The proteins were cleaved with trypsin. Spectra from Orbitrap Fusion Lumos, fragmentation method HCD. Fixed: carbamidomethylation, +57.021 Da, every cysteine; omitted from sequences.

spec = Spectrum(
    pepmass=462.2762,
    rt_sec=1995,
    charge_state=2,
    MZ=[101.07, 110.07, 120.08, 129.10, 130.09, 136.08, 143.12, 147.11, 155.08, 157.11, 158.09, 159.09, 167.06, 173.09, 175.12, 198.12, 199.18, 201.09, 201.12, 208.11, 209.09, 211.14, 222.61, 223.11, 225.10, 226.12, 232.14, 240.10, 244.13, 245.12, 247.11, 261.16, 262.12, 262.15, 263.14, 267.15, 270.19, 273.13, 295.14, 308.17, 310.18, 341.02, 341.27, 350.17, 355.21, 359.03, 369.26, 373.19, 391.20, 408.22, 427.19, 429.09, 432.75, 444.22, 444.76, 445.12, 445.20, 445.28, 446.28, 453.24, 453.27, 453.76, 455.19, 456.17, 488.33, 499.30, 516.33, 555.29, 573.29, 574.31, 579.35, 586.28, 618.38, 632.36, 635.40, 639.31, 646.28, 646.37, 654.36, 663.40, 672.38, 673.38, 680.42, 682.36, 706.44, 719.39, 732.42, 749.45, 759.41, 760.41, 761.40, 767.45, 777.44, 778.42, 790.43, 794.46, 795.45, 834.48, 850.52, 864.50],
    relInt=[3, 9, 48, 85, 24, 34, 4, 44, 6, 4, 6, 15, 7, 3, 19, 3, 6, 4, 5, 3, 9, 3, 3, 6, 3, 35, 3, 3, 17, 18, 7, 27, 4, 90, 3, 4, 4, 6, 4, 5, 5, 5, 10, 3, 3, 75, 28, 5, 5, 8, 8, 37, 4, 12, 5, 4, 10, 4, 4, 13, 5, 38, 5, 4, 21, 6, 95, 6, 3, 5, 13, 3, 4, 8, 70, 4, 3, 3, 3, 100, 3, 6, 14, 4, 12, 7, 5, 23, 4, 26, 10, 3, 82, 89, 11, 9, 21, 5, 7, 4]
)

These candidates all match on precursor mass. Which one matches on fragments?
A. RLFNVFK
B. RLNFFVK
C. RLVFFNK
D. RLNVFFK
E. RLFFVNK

Option: C; peptide: RLVFFNK. Counting the matched b and y ions gives 5 for A, 5 for B, 11 for C, 5 for D and 7 for E.

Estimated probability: 99%
Assigned peaks:
y1: 147.11
y2: 261.16
y3: 408.22
y4: 555.29
y5: 654.36
y6: 767.45
b2: 270.19
b3: 369.26
b4: 516.33
b5: 663.40
b6: 777.44
y1-H2O: 129.10
y1-NH3: 130.09
y2-NH3: 244.13
y3-NH3: 391.20
b4-NH3: 499.30
b5-NH3: 646.37
b6-NH3: 760.41
a3: 341.27
a4: 488.33
a5: 635.40
a6: 749.45
precursor-H2O++: 453.27
precursor-NH3++: 453.76
imm. F: 120.08
Probable co-eluting peptide: QQTDIAVNWAGGLHHAK (4+, m/z 462.24): y3 355.21, b5 586.28, y7 719.39, y8 790.43